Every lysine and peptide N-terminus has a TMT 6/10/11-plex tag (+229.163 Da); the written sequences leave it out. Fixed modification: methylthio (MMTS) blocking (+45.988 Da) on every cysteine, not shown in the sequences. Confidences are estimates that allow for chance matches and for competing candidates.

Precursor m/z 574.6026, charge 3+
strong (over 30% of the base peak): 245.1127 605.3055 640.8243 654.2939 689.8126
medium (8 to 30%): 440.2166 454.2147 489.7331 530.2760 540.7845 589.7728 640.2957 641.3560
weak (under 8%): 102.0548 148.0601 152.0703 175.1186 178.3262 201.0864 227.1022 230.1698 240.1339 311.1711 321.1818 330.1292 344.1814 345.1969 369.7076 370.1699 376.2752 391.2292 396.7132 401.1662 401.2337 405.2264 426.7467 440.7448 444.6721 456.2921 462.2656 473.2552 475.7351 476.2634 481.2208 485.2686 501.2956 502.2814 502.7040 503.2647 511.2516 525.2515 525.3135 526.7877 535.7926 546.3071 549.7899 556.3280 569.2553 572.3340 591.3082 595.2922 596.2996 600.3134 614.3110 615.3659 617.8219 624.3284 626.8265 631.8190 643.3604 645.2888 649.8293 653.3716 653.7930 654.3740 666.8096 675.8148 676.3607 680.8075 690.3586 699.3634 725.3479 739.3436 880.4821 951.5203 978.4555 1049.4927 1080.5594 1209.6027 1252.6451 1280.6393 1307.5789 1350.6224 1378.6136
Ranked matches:
1. DRAS[Phospho]PAAAEEAVPE [firm, 99%]
PTMs: phosphorylation on S4 | Formula: C66[13C]4H114N18[15N]O29P | Intensity explained: 77% | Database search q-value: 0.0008 | Source protein: Synaptopodin (Synpo, Q8CC35) | Protein's organism: Mus musculus | Termini: one end was not made by the enzyme | Order taken from the database: P5-A6
Peak identities:
y(1)	148.0601
y(2)	245.1127
y(3)	344.1814
b(1)	345.1969
b(2)	501.2956
b(3)	572.3340
b(4)++	370.1699
b(6)++	454.2147
b(7)	978.4555
b(7)++	489.7331
b(8)	1049.4927
b(8)++	525.2515
b(9)++	589.7728
b(10)	1307.5789
b(10)++	654.2939
b(11)	1378.6136
b(11)++	689.8126
y(2)-H2O	227.1022
b(4)-H3PO4	641.3560
b(4)-H3PO4++	321.1818
b(5)-H3PO4++	369.7076
b(6)-H3PO4++	405.2264
b(7)-H3PO4	880.4821
b(7)-H3PO4++	440.7448
b(7)-NH3++	481.2208
b(8)-H3PO4	951.5203
b(8)-H3PO4++	476.2634
b(9)-H3PO4	1080.5594
b(9)-H3PO4++	540.7845
b(10)-H3PO4	1209.6027
b(10)-H3PO4++	605.3055
b(10)-H2O++	645.2888
b(11)-H3PO4	1280.6393
b(11)-H3PO4++	640.8243
b(11)-H2O++	680.8075
b(12)-H3PO4++	690.3586
a(11)	1350.6224
internal-AE	201.0864
internal-PAA	240.1339
internal-PAAA	311.1711
internal-AEE	330.1292
internal-AAEE	401.1662
internal-PAAAE	440.2166
internal-PAAAEE	569.2553
E immonium	102.0548
cleaved tag	230.1698

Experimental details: Species: Mus musculus. Sample conditions: strain: C57BL/6J; material: quadriceps muscle; extract: TiO2 phosphopeptide enrichment (acetyl-lysine flow-through); sex: female; mixed groups: young, aged, aged + Corylin, pooled reference. The sample was digested using trypsin. MS/MS acquired on Orbitrap Fusion Lumos.